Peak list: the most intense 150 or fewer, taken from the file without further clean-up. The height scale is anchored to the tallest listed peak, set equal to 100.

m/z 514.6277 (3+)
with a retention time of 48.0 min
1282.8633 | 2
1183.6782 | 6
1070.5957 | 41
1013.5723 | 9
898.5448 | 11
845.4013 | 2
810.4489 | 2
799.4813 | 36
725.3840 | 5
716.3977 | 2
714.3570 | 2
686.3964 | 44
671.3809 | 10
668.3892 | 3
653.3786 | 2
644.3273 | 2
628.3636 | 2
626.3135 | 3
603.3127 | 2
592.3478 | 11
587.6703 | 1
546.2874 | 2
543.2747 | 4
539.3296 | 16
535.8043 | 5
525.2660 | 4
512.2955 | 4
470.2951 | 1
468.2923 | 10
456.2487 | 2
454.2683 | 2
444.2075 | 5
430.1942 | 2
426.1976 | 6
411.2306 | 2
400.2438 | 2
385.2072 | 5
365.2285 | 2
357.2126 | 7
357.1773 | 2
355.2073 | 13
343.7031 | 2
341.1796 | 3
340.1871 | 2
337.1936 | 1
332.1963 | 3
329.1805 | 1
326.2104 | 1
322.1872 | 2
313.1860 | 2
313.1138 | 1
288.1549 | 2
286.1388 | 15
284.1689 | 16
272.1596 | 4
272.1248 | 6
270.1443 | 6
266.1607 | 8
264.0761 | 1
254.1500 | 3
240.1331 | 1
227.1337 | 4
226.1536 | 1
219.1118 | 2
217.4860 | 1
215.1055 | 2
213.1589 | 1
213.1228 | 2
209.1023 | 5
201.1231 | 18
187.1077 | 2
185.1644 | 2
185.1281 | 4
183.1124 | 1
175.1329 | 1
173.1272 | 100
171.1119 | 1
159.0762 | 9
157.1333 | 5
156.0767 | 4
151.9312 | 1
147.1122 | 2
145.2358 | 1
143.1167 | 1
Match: SLSALGDVIFALAHK
Confidence: almost certain
Alternatives: nothing close
Modifications: none; Molecular formula: C71H116N18O20; Monoisotopic mass: 1540.8613 Da; Mass error: -0.0 ppm; Intensity explained: 84%; Bonds covered: 13 of 14; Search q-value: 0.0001
Ion assignments: 143.1167 internal LG-CO, 147.1122 y1, 157.1333 internal AL-CO, 159.0762 internal SA, 171.1119 internal LG, 173.1272 a2, 183.1124 b2-H2O, 185.1281 internal AL, 185.1644 internal VI-CO, 201.1231 b2, 209.1023 internal AH, 213.1589 internal VI, 219.1118 internal FA, 254.1500 internal LSA-H2O, 266.1607 y2-H2O, 270.1443 b3-H2O, 272.1248 internal GDV, 272.1596 internal LSA, 284.1689 y2, 286.1388 internal LGD, 288.1549 b3, 322.1872 internal LAH, 329.1805 internal SALG, 332.1963 internal IFA, 341.1796 b4-H2O, 343.7031 y6 2+, 355.2073 y3, 357.1773 internal ALGD, 385.2072 internal LGDV, 400.2438 y7 2+, 454.2683 b5-H2O, 468.2923 y4, 535.8043 y10 2+, 539.3296 y5, 592.3478 y11 2+, 626.3135 b7-H2O, 644.3273 b7, 671.3809 y13 2+, 686.3964 y6, 725.3840 b8-H2O, 799.4813 y7, 898.5448 y8, 1013.5723 y9, 1070.5957 y10, 1183.6782 y11

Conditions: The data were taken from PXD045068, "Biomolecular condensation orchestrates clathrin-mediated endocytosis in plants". Species sampled: Arabidopsis thaliana. The sample: strain: PSB-D; material: cell suspension culture. The proteins underwent trypsin digestion. MS used: Q Exactive.